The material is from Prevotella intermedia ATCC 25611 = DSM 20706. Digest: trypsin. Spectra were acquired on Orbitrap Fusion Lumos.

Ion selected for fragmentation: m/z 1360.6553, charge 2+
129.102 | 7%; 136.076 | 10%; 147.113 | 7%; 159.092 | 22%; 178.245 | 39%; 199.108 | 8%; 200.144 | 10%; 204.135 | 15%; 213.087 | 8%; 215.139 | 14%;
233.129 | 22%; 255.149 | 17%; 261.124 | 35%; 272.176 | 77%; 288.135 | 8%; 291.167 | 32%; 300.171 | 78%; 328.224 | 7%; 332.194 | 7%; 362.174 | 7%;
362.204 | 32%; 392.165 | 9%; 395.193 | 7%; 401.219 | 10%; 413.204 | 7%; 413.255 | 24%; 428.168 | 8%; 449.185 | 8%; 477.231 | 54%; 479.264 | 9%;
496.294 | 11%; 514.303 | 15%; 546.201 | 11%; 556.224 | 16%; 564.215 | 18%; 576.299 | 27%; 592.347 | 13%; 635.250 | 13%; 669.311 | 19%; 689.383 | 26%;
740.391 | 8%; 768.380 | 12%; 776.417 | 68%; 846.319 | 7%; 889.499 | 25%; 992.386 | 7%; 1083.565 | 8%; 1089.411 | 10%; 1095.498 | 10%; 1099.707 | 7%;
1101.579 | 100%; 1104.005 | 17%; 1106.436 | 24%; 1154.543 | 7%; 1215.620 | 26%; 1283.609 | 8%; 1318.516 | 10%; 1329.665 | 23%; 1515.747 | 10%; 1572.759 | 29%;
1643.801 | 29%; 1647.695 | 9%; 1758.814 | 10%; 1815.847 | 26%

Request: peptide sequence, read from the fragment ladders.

The 2+ precursor at m/z 1360.6553 corresponds to a neutral mass of 2719.296 Da.

y ions read from the C-terminal end; the starting point is water plus a proton (19.018):
y1 147.113: +128.095 = K
y2 204.135: +57.022 = G
y3 291.167: +87.032 = S
y4 362.204: +71.037 = A
y5 477.231: +115.027 = D
y6 576.299: +99.068 = V
y7 689.383: +113.084 = L/I
y8 776.417: +87.034 = S
y9 889.499: +113.082 = L/I
y11 1101.579: +212.080 = a gap consistent with D + P
y12 1215.620: +114.041 = N
y13 1329.665: +114.045 = N
y14 1515.747: +186.082 = W
y15 1572.759: +57.012 = G
y16 1643.801: +71.042 = A
y18 1815.847: +172.046 = a gap consistent with D + G
From the final y ion to the full peptide (MH+): 904.46 = an unread stretch

Take a proton (1.007) as the start and read the b series from the N-terminus:
b2 300.171: +299.164 = a gap consistent with L/I + W
b3 413.255: +113.084 = L/I
b4 514.303: +101.048 = T

Joining the ladders at b 514.303 and y 1815.847: 391.16 = an unread stretch

That gives {299.164}LT{391.16}{172.046}AGWNN{212.080}LSLVDASGK; these steps do not settle the rest. Read L as L or I.

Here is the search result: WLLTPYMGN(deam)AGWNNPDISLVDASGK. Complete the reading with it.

299.164 Da is WL, whose residues add up to 299.163.
391.16 Da is PYM, whose residues add up to 391.157.
172.046 Da is GN(deam), whose residues add up to 172.048.
212.080 Da is PD, whose residues add up to 212.080.
Peptide mass: 2719.295 Da (calculated).

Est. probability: 98%
Annotation:
y_1: 147.113
y_2: 204.135
y_3: 291.167
y_4: 362.204
y_5: 477.231
y_6: 576.299
y_7: 689.383
y_8: 776.417
y_9: 889.499
y_11: 1101.579
y_12: 1215.620
y_13: 1329.665
y_14: 1515.747
y_15: 1572.759
y_16: 1643.801
y_18: 1815.847
y_21²⁺: 1104.005
b_2: 300.171
b_3: 413.255
b_4: 514.303
y_1-H2O: 129.102
y_11-H2O: 1083.565
y_21-NH3²⁺: 1095.498
b_4-H2O: 496.294
a_2: 272.176
TP internal: 199.108
PD internal: 213.087
LT internal: 215.139
PY-CO internal: 233.129
PY internal: 261.124
LLT internal: 328.224
TPY internal: 362.174
PYM internal: 392.165
PDIS internal: 413.204
PYMG internal: 449.185
PYMGN(deam) internal: 564.215
PYMGN(deam)A internal: 635.250
imm. Y: 136.076
imm. W: 159.092